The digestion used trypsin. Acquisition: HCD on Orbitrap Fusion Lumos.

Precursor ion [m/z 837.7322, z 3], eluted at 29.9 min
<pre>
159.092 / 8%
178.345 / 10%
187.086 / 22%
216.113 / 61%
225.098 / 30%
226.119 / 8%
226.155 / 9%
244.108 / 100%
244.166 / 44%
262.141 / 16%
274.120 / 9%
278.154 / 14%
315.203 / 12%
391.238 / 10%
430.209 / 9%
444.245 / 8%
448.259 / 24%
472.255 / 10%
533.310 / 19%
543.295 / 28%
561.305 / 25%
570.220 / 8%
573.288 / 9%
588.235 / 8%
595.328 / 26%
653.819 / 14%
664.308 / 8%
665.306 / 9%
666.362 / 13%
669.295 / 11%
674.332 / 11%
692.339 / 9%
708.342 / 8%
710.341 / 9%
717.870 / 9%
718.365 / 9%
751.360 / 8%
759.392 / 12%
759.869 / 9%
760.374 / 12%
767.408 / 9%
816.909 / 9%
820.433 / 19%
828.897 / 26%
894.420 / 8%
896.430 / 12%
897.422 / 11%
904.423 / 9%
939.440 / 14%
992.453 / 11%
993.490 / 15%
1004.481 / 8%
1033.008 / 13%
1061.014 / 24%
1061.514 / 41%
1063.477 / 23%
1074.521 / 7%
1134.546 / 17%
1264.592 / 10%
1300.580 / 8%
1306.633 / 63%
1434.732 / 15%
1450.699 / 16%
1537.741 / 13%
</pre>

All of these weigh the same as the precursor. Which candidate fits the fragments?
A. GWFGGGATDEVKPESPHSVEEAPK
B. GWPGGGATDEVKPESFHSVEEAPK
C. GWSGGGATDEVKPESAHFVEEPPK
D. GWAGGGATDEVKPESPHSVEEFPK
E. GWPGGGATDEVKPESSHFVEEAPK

Option A. Matched ions (b and y): 14 for A, 8 for B, 3 for C, 4 for D and 6 for E.

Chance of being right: 99%
Peak labels: y2 = 244.17; y3 = 315.20; y4 = 444.25; y5 = 573.29; y7 = 759.39; y9 = 993.49; y12 = 1306.63; y12^2 = 653.82; y13 = 1434.73; y13^2 = 717.87; y14^2 = 767.41; y21^2 = 1061.01; y22^2 = 1134.55; b2 = 244.11; y2-H2O = 226.16; a2 = 216.11; HS internal = 225.10; W immonium = 159.09; y13^2+i = 718.37; y21^2+i = 1061.51